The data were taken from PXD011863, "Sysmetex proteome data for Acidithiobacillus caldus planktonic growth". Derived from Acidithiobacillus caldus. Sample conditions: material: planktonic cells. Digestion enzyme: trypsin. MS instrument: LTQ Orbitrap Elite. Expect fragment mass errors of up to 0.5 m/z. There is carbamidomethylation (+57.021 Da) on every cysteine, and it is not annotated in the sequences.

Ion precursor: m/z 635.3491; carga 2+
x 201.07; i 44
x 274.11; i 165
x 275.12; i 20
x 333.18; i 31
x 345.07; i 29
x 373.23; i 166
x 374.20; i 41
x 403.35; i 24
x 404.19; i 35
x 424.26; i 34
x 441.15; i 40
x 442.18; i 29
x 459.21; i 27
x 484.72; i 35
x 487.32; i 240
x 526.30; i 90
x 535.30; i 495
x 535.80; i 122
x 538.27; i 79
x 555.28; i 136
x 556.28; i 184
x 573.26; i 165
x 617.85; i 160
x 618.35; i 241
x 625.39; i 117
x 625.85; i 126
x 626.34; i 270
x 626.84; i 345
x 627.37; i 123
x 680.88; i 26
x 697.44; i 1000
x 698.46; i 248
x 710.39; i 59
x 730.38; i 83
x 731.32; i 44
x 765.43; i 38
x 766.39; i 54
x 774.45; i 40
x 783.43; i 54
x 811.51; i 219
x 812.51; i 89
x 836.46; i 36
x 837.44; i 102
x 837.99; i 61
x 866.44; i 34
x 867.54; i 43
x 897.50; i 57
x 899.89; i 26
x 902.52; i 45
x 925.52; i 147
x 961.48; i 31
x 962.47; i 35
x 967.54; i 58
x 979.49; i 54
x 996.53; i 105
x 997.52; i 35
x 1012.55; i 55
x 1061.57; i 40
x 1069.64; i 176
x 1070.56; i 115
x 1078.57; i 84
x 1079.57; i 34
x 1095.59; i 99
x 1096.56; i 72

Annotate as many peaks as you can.
274.11: y2 +VR | 373.23: y3 +V | 487.32: y4 +N | 697.44: y6 +PI | 811.51: y7 +N | 925.52: y8 +N | 1012.55: y9 +S | 1069.64: y10 +G | 535.30: y10 2+ | 201.07: b2 +SL | 345.07: b4 +GS | 459.21: b5 +N | 573.26: b6 +N | 783.43: b8 +PI | 897.50: b9 +N | 996.53: b10 +V | 1095.59: b11 +V | 526.30: y10-H2O 2+ | 441.15: b5-H2O | 555.28: b6-H2O | 556.28: b6-NH3 | 765.43: b8-H2O | 766.39: b8-NH3 | 979.49: b10-NH3 | 1078.57: b11-NH3 | 626.34: precursor-H2O 2+ | 374.20: y3 isotope | 698.46: y6 isotope | 812.51: y7 isotope | 997.52: b10 isotope | 1070.56: y10 isotope | 1079.57: b11-NH3 isotope | 1096.56: b11 isotope

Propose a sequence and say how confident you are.
SLGSNNPINVVR (confidence 0.99)

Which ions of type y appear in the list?
y2, y3, y4, y6, y7, y8, y9 and y10.

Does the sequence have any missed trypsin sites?
Count: 0.

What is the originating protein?
Small ribosomal subunit protein uS5 (rpsE, A0A1E7YTW7), residues 132 to 143.